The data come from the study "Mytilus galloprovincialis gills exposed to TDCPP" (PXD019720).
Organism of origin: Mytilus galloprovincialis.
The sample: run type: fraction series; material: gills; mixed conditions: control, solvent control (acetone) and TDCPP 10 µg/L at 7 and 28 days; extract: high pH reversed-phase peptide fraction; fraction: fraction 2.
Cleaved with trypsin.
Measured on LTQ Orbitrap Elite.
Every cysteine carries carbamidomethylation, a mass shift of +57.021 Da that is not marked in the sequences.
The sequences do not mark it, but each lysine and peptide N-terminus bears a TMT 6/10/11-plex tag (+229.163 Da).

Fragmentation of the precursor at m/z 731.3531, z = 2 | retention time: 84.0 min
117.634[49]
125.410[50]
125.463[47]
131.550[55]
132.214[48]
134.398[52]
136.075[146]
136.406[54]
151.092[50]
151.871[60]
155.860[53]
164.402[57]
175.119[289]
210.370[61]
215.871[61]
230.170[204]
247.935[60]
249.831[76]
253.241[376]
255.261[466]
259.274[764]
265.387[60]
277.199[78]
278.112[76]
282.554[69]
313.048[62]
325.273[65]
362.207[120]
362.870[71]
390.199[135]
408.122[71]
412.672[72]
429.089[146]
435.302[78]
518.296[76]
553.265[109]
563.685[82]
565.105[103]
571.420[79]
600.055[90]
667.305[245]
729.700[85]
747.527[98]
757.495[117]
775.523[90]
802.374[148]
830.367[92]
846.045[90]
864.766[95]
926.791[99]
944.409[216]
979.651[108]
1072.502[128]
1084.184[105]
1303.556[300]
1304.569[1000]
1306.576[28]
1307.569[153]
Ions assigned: imm Y 136.075; y1 175.119; tag ion 230.170; a1 362.207; b1 390.199; y4 518.296; b2 553.265; b3 667.305; a4 802.374; b4 830.367; b5 944.409; y8 1072.502
Assignment: CYNYNTLER, secure, 98%
Mods: only the fixed ones
Share of listed intensity explained: 24%
Backbone bonds with an ion: 6 of 8
Protein: Beta'-coat protein (MGAL_10B047961, A0A8B6CNW7)
Residues: 83-91
Measured neutral mass: 1460.692 Da
Residues the ladder does not order: T6-E8